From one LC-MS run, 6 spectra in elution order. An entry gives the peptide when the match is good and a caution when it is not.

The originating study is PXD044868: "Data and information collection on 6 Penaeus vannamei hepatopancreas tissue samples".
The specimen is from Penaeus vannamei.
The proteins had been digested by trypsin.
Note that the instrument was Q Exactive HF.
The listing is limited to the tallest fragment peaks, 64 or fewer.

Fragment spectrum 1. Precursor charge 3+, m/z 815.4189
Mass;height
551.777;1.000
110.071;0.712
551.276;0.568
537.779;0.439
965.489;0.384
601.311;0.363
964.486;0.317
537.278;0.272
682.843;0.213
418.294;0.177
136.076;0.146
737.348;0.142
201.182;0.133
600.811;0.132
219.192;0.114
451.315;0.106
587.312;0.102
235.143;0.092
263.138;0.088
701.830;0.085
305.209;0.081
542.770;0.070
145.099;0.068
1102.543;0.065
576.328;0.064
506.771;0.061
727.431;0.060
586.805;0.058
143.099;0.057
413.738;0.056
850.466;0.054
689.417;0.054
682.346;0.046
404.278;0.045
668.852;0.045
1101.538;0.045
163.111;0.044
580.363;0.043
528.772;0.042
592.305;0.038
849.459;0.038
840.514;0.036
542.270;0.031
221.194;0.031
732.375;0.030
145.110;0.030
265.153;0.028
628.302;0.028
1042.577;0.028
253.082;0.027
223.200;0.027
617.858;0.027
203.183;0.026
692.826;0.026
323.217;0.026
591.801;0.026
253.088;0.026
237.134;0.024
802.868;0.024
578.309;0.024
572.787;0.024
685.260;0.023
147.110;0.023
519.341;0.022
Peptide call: [+304.2054]-VGDLHADC[+57.0215]TEAMLFEK[+304.2054]
Estimated probability: 98%
Alternatives: none
Modifications: an iTRAQ 8-plex tag on the N-terminus, carbamidomethylation on C8 and an iTRAQ 8-plex tag on K16 | Error: +0.5 ppm
Fragment assignments: y1 +K[+304.2054] at 451.32; y2 +E at 580.36; y3 +F at 727.43; y4 +L at 840.51; y6 +AM at 1042.58; b1 +[+304.2054]-V at 404.28; b3 +GD at 576.33; b4 +L at 689.42; b5^2 +H at 413.74; b7^2 +AD at 506.77; b10^2 +C[+57.0215]TE at 701.83; b11^2 +A at 737.35; b12^2 +M at 802.87; b9-18^2 at 628.30; b10-18^2 at 692.83; imm(H) at 110.07; intact tag at 305.21

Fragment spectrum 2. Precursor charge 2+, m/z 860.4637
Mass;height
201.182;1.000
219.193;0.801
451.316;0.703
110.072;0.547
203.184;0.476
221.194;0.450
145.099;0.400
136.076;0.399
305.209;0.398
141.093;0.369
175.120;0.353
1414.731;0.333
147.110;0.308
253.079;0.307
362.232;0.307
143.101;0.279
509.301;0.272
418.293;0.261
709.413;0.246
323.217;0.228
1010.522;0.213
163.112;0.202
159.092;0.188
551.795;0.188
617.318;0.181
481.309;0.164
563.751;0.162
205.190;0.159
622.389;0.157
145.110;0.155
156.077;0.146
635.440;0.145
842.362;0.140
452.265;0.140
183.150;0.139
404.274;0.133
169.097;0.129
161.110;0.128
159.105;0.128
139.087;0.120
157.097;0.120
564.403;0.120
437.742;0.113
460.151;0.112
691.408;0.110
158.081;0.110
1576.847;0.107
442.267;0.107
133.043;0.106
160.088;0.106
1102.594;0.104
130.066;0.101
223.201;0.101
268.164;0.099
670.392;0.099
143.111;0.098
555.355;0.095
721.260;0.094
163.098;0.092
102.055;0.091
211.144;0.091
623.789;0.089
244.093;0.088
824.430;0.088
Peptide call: [+304.2054]-GFLSWDEEK[+304.2054] with an M+1 precursor
Estimated probability: 99%
Alternatives: none
Modifications: an iTRAQ 8-plex tag on the N-terminus and an iTRAQ 8-plex tag on K9
Fragment assignments: y1 +K[+304.2054] at 451.32; y4 +DEE at 824.43; b1 +[+304.2054]-G at 362.23; b2 +F at 509.30; b3 +L at 622.39; b4 +S at 709.41; b6 +WD at 1010.52; b4-18 at 691.41; a2 at 481.31; imm(E) at 102.06; imm(W) at 159.09; intact tag at 305.21

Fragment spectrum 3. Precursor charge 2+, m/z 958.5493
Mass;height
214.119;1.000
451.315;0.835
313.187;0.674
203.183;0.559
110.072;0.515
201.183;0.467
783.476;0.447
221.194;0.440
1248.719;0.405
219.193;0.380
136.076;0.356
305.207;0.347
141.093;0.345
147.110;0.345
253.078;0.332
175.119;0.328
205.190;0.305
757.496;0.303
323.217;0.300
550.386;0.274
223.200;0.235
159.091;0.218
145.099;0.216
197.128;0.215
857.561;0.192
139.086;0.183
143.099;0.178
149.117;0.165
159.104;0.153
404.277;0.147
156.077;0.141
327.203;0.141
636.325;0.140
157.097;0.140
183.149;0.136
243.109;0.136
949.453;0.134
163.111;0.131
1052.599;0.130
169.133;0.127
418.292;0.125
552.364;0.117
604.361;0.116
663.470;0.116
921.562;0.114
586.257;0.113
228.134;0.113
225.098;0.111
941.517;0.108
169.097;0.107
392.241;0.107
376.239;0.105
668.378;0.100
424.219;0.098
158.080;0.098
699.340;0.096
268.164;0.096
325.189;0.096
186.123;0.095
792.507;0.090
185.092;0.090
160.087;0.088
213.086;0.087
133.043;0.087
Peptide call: VNVLNQPVMEEIVK[+304.2054]
Estimated probability: 99%
Alternatives: none
Modifications: an iTRAQ 8-plex tag on K14 | Error: +4.4 ppm
Fragment assignments: y1 +K[+304.2054] at 451.32; y2 +V at 550.39; y3 +I at 663.47; y4 +E at 792.51; y5 +E at 921.56; y6 +M at 1052.60; y8 +PV at 1248.72; b2 +VN at 214.12; b3 +V at 313.19; b6 +LNQ at 668.38; a2 at 186.12; internal-QPV at 325.19; internal-NVL at 327.20; internal-PVMEE at 586.26; internal-PVMEEI at 699.34

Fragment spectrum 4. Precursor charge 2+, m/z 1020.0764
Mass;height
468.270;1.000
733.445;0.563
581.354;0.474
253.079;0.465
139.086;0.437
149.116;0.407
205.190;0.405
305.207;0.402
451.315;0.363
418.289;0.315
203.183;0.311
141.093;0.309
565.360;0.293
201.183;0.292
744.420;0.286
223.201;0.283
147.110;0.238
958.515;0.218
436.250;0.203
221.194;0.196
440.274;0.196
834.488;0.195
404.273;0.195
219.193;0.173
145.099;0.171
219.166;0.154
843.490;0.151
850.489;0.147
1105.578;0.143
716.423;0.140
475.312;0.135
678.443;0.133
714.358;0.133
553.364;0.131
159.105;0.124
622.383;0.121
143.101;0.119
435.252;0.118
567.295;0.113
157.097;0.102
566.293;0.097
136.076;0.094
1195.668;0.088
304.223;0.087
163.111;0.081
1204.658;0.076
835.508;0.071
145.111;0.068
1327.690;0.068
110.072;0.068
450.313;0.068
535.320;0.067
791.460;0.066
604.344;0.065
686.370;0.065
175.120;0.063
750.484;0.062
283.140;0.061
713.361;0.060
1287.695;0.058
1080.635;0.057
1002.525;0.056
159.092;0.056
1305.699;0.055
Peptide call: [+304.2054]-YIYVDFVTPANK[+304.2054] with an M+1 precursor
Estimated probability: 99%
Alternatives: none
Modifications: an iTRAQ 8-plex tag on the N-terminus and an iTRAQ 8-plex tag on K12
Fragment assignments: y1 +K[+304.2054] at 451.32; y2 +N at 565.36; y4 +PA at 733.45; y5 +T at 834.49; y7 +FV at 1080.64; y8 +D at 1195.67; b1 +[+304.2054]-Y at 468.27; b2 +I at 581.35; b3 +Y at 744.42; b4 +V at 843.49; b5 +D at 958.52; b6 +F at 1105.58; b7 +V at 1204.66; b8 +T at 1305.70; b8-18 at 1287.70; a1 at 440.27; a2 at 553.36; a3 at 716.42; internal-PAN at 283.14; imm(Y) at 136.08

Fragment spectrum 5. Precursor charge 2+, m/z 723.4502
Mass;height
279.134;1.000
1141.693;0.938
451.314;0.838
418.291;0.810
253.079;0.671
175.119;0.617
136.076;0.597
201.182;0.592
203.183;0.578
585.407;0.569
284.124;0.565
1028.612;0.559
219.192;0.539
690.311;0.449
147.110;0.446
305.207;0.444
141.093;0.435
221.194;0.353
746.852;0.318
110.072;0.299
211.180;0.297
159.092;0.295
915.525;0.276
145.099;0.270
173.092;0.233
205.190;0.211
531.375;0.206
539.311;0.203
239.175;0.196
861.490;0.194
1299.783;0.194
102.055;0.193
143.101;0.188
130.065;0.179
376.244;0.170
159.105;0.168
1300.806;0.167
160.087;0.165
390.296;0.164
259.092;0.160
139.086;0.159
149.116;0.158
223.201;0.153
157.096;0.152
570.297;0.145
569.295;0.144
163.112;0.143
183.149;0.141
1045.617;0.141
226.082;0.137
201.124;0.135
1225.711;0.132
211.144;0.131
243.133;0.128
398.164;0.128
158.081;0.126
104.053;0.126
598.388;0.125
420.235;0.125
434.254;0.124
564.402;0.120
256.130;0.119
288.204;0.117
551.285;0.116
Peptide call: [+304.2054]-LLTNDIALIR
Estimated probability: 50%
Alternatives: [+304.2054]-LLTNDLALIR - 50%
Fragment assignments, taking the likeliest candidate: y1 +R at 175.12; y2 +I at 288.20; y5 +IAL at 585.41; y8 +TND at 915.53; y9 +L at 1028.61; b1 +[+304.2054]-L at 418.29; b2 +L at 531.38; b5 +TND at 861.49; b7 +IA at 1045.62; b8-17 at 1141.69; a1 at 390.30

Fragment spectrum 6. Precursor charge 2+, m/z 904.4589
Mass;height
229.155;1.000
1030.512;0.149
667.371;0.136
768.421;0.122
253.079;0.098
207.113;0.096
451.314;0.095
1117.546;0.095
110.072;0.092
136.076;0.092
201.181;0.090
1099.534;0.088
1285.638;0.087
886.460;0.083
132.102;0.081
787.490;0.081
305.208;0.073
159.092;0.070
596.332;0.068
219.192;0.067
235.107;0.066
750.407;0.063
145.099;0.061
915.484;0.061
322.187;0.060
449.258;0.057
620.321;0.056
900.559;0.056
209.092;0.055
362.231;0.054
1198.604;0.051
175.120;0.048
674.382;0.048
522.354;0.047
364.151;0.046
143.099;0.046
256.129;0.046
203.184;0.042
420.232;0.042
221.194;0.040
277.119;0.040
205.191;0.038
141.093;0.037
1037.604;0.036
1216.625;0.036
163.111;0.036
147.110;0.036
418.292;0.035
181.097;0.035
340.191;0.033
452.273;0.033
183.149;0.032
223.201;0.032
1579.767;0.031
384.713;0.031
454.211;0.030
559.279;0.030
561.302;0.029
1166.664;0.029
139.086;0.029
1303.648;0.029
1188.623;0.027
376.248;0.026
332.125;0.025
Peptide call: [+304.2054]-GSFATFDSVSFEPL
Estimated probability: 99%
Alternatives: none
Modifications: an iTRAQ 8-plex tag on the N-terminus | Error: +2.7 ppm
Fragment assignments: y1 +L at 132.10; y2 +P at 229.16; b1 +[+304.2054]-G at 362.23; b2 +S at 449.26; b3 +F at 596.33; b4 +A at 667.37; b5 +T at 768.42; b6 +F at 915.48; b7 +D at 1030.51; b8 +S at 1117.55; b9 +V at 1216.63; b10 +S at 1303.65; b12 +FE at 1579.77; y3-18 at 340.19; b5-18 at 750.41; b8-18 at 1099.53; b9-18 at 1198.60; b10-18 at 1285.64; a9 at 1188.62; internal-SF-28 at 207.11; internal-SF at 235.11; internal-FE at 277.12; internal-TFD at 364.15